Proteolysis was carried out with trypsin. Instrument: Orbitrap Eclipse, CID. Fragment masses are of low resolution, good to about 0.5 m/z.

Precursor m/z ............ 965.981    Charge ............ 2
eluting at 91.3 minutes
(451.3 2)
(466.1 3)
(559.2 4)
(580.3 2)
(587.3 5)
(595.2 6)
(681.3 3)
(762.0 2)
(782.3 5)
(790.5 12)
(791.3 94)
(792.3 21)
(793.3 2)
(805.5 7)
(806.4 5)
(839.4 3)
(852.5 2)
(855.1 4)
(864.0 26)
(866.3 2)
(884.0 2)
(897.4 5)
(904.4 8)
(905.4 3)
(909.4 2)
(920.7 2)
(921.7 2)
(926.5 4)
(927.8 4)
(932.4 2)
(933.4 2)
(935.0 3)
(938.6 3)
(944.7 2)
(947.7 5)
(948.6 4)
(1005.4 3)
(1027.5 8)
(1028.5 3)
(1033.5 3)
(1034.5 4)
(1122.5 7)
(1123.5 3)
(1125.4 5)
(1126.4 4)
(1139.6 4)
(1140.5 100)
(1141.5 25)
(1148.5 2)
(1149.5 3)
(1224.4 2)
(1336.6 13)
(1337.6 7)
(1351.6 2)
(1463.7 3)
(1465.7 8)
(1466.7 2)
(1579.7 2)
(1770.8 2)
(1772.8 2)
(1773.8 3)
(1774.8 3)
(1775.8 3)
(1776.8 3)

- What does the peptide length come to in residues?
  A total of 16 residues.

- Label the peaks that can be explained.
  466.1 = y4 | 580.3 = b3 | 595.2 = y5 | 681.3 = b4 | 782.3 = b5 | 791.3 = y7 | 792.3 = y7 13C | 839.4 = b6 | 904.4 = y8 | 905.4 = y8 13C | 926.5 = b7 | 1005.4 = y9 | 1027.5 = b8 | 1028.5 = b8 13C | 1122.5 = b9-H2O | 1123.5 = b9-H2O 13C | 1140.5 = b9 | 1141.5 = b9 13C | 1149.5 = y11 | 1336.6 = b11 | 1337.6 = b11 13C | 1351.6 = y13 | 1465.7 = b12 | 1466.7 = b12 13C | 1579.7 = b14

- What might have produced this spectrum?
  (tmtpro)-SGMTTGSTLPVEGGFW
Confidence in the match: 99%

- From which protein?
  L-xylulose reductase (DCXR, Q7Z4W1), residues 227 to 242.